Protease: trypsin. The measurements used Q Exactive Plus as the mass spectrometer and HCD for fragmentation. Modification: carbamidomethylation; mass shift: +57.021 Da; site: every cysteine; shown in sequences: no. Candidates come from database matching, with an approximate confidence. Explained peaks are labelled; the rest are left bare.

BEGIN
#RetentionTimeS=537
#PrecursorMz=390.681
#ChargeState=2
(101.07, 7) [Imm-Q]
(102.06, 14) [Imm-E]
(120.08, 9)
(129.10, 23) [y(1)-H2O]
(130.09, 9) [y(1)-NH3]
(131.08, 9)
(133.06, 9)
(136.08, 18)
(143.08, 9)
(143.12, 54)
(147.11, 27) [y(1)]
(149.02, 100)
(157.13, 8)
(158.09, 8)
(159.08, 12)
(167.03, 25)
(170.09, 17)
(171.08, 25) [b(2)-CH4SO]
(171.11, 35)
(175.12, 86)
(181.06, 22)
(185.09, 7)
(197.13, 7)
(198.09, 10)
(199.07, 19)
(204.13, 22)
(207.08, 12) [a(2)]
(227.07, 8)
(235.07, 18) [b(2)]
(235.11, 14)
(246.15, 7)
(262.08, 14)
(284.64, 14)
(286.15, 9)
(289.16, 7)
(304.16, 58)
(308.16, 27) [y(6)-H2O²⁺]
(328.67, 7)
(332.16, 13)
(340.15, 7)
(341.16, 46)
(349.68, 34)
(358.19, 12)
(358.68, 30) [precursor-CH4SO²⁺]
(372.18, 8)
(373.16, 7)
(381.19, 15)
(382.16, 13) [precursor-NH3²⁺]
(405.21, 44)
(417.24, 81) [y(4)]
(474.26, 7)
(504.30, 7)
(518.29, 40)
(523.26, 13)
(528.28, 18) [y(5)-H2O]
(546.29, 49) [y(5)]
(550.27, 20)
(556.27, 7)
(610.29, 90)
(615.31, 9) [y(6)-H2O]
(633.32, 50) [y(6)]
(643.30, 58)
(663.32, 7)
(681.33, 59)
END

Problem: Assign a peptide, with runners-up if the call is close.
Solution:
- M[+15.9949]SEAQAK | very strong